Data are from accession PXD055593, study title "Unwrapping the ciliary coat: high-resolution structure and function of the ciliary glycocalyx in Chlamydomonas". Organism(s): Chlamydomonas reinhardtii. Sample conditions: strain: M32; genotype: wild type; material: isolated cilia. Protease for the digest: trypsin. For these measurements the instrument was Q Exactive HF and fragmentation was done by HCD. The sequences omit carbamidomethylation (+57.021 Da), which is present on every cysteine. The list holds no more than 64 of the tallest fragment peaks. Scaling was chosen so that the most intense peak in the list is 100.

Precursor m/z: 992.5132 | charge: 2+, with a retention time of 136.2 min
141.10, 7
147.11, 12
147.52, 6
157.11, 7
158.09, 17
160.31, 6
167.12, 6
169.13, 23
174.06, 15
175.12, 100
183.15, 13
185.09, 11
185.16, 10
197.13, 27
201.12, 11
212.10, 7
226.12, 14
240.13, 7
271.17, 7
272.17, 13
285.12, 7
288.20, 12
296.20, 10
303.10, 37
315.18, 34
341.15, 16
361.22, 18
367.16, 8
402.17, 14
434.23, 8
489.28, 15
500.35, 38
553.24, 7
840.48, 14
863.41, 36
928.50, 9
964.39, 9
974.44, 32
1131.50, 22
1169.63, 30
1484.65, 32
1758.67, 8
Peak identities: y1 at 175.12; y2 at 288.20; y4 at 500.35; y8 at 840.48; y11 at 1169.63; b1 at 174.06; b2 at 303.10; b3 at 402.17; b14 at 1484.65; y1-18 at 157.11; y1-17 at 158.09; y2-17 at 271.17; internal PGA at 226.12; internal PGAD at 341.15
Interpretation: (ac)-MEVEAGRPMTPGADLVLR
Conf.: 90%
Chemical formula: C84H142N24O27S2
Calculated monoisotopic mass: 1982.9918 Da
Mass error: +10.1 ppm
Explained intensity: 48%
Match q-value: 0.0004
From protein: Uncharacterized protein (CHLRE_04g215250v5, A0A2K3DTS5)
Protein positions: 1-18
Species: Chlamydomonas reinhardtii
Measured neutral mass: 1983.012 Da